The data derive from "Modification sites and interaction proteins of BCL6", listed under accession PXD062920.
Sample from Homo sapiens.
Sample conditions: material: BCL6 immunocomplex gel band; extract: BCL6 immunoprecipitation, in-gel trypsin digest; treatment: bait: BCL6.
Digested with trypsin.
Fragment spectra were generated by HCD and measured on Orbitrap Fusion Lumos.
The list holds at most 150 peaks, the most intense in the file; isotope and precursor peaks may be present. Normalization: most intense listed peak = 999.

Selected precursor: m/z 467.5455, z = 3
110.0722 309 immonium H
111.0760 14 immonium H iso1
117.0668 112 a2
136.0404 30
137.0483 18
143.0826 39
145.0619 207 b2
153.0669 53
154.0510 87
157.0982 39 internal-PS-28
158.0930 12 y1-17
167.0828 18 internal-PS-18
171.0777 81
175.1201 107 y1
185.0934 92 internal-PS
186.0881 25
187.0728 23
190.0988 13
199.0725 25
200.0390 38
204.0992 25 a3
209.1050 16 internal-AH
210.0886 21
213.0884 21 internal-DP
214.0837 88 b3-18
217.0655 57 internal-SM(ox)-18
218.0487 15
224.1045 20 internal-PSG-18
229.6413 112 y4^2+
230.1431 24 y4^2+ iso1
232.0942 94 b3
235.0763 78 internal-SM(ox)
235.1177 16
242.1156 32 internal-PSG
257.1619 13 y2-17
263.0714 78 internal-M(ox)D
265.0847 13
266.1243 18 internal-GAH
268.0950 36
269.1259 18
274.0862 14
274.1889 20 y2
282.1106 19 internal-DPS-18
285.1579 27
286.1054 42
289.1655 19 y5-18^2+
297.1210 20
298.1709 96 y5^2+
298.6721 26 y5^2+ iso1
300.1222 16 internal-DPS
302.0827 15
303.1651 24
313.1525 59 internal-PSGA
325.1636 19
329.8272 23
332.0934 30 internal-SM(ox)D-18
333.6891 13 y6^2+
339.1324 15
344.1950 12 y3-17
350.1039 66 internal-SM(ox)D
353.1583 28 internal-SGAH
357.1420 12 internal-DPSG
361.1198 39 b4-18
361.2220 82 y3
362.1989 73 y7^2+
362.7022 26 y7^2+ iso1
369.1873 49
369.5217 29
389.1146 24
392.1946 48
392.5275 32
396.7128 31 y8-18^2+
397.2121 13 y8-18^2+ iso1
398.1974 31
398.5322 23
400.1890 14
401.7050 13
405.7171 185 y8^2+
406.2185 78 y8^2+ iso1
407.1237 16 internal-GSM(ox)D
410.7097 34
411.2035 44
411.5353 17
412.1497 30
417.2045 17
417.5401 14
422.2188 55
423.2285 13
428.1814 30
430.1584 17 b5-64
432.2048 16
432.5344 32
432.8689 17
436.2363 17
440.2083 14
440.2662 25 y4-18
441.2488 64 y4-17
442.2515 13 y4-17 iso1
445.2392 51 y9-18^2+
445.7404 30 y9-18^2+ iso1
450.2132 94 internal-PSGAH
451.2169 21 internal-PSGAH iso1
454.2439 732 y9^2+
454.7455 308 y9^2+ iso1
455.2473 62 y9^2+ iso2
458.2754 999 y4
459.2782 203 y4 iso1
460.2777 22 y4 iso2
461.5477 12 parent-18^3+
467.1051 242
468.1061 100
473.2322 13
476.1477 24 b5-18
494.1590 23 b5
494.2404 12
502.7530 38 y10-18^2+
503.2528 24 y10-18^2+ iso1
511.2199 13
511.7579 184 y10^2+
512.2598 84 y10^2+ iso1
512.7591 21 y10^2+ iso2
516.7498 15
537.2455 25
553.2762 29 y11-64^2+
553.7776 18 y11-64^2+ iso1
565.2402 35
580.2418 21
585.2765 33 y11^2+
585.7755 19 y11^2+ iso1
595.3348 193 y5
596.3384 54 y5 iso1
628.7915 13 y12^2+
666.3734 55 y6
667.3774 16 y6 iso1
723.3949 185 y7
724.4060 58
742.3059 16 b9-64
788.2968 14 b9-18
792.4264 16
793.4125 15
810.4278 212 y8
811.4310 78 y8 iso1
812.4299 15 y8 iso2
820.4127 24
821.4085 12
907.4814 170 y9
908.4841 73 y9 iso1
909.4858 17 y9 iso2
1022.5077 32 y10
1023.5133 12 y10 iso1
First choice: SGSM(ox)DPSGAHPSVR
P(correct): 0.99
Modifications: oxidation on M4 | Formula: C55H89N19O22S | Monoisotopic mass: 1399.6150 Da | Precursor error: -0.3 ppm | Intensity explained: 78% | Organism: Homo sapiens | Precursor neutral mass: 1399.615 Da | Order not fixed by the main ion series: S1-G2